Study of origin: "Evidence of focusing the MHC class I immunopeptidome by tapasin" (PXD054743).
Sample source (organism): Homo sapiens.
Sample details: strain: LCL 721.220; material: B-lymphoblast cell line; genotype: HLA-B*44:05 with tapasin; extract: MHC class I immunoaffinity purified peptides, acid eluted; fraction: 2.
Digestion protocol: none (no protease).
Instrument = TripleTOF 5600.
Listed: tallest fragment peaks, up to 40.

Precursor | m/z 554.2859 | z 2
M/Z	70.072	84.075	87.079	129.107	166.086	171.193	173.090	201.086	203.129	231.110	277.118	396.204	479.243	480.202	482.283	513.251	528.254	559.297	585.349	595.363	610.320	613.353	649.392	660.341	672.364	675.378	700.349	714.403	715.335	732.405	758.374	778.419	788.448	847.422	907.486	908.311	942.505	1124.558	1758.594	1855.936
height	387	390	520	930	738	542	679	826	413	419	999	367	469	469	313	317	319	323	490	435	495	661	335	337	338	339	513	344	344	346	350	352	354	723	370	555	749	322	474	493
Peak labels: 166.09 [y1 +F], 649.39 [y5], 907.49 [y7 +EE], 201.09 [b2 +AE], 700.35 [b6], 277.12 [y2-H2O], 173.09 [a2]
What it could be:
* AEEEKILEF	secure
Molecular formula: C50H78N10O18; Calculated mass: 1106.5496 Da; Cleavages seen: 4 of 8; Organism: Homo sapiens; Observed mass: 1106.557 Da